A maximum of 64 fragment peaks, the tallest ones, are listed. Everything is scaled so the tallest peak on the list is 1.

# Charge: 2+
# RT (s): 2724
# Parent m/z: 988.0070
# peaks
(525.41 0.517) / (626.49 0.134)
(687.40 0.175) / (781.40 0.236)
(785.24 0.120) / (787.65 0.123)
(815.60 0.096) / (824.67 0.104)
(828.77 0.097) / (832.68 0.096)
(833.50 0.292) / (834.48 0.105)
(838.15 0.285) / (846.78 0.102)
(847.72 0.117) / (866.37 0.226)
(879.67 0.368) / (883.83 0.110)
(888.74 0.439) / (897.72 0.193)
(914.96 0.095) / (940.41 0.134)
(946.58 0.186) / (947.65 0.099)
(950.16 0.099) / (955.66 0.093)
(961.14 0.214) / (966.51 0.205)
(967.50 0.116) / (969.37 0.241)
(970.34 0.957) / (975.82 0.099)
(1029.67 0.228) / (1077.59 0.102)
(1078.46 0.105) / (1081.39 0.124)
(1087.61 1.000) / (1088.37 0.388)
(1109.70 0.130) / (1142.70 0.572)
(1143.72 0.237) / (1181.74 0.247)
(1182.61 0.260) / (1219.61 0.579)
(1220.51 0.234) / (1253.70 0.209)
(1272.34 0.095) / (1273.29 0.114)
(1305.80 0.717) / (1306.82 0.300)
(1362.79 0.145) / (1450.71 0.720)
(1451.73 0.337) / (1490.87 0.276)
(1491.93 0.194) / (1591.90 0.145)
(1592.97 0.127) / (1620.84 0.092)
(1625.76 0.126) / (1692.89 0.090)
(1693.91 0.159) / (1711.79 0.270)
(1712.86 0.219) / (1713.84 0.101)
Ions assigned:
- y7, 833.50
- y8, 946.58
- y9, 1109.70
- y12, 1450.71
- y14, 1620.84
- b5, 525.41
- b9, 1029.67
- b10, 1142.70
- b11, 1305.80
- b12, 1362.79
- b13, 1490.87
- b14, 1591.90
- b15, 1692.89
- b16 2+, 897.72
- y7 iso1, 834.48
- y8 iso1, 947.65
- b10 iso1, 1143.72
- b11 iso1, 1306.82
- y12 iso1, 1451.73
- b13 iso1, 1491.93
- b14 iso1, 1592.97
Match: KLLGLPEDYLYGQTTTY
How sure: secure, 99%
Explained intensity: 38% | Protein match: DNA topoisomerase 2-alpha (TOP2A, P11388) | Position in protein: 676-692 | Taxon: Homo sapiens | Termini: one end was not made by the enzyme | Residues the ladder does not order: K1-L3, G4-L5, P6-D8

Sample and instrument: This one is from Homo sapiens. Experimental condition: strain: HEK293T; material: cells; treatment: bait: MALAT1-targeting guide RNA; method: CARPID proximity labelling, LC-MS/MS. Protease used: trypsin. Expect fragment mass errors of up to 0.5 m/z.